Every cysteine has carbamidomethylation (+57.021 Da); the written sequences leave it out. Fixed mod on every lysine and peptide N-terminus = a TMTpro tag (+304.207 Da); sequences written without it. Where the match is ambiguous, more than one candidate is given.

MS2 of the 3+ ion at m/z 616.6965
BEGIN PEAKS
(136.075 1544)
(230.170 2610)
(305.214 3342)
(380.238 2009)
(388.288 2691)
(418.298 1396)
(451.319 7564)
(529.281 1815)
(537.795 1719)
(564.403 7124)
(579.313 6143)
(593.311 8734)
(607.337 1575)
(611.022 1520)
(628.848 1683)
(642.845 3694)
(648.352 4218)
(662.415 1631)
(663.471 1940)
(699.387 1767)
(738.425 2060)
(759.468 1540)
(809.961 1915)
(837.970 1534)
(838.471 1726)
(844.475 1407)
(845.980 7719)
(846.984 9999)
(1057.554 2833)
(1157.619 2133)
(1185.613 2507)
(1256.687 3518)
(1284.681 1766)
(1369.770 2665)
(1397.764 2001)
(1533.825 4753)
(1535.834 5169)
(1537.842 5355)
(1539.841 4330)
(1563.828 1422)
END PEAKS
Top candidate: RFFMGNQVLK - 0.90
Calculated monoisotopic mass: 1847.0737 Da | Explained intensity: 43% | Source protein: X-ray repair cross-complementing protein 5 (XRCC5, P13010)
Fragment annotation: 305.214 cleaved tag | 451.319 y1 | 529.281 b6++ | 564.403 y2 | 593.311 b7++ | 611.022 parent-NH3+++ | 642.845 b8++ | 663.471 y3 | 699.387 b9++ | 738.425 b3-NH3 | 1057.554 b6 | 1157.619 a7 | 1185.613 b7 | 1256.687 a8 | 1284.681 b8 | 1369.770 a9 | 1397.764 b9

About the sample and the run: Sample source (organism): Homo sapiens. The study tests whether the multi-kinase inhibitor Regorafenib acts through DHODH inhibition in neuroblastoma. Proteomes of SK-N-BE(2)C cells treated with Regorafenib or DMSO were compared with DHODH shRNA knockdown and LacZ control cells, three biological replicates each. All samples were multiplexed in one TMTpro 18-plex set and fractionated. Conditions of this sample: strain: SK-N-BE(2)C; material: cells; medium: DMEM with 10% fetal bovine serum; mixed conditions: Regorafenib vs DMSO vehicle, DHODH shRNA knockdown vs LacZ control; fraction: fraction 7. Enzyme used for proteolysis: trypsin. Measured on Orbitrap Fusion Lumos (HCD).